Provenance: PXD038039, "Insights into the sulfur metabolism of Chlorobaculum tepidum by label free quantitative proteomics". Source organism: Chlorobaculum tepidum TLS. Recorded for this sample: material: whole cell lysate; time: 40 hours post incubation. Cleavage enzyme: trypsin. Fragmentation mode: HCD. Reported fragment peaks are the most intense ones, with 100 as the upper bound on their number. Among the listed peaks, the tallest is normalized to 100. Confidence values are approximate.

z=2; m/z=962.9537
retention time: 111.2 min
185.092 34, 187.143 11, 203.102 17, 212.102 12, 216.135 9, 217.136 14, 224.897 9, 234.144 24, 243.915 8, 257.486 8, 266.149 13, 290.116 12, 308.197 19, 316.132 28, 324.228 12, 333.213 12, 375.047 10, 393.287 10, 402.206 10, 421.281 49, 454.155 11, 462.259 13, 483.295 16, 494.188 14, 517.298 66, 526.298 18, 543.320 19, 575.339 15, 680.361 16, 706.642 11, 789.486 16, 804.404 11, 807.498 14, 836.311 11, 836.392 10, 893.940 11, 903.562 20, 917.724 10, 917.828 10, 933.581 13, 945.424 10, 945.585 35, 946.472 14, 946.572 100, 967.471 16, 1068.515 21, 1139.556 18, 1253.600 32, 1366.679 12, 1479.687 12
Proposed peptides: {"TTMLGQTYDYAYPSVSK": "90%"}
Modifications: none
Molecular formula: C86H129N19O29S
Calculated monoisotopic mass: 1923.8924 Da
Precursor error: +0.2 ppm
Explained intensity: 22%
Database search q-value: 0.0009
Protein match: Outer membrane efflux protein, putative (CT1347, Q8KCR6)
Location: 314-330
Measured neutral mass: 1923.893 Da
Residues the ladder does not order: M3-A11, P13-S14, S16-K17
Assignments: 185.092 [b2-H2O], 203.102 [b2], 216.135 [y2-H2O], 234.144 [y2], 316.132 [b3-H2O], 333.213 [y3], 517.298 [y5], 680.361 [y6]
Another precursor seems to contribute: GTANDTLNATYNDIESVK, 2+, precursor 963.45. Ions: 462.259 [y4], 575.339 [y5], 804.404 [y7], 967.471 [y8], 1068.515 [y9], 1139.556 [y10], 1253.600 [y11], 1366.679 [y12]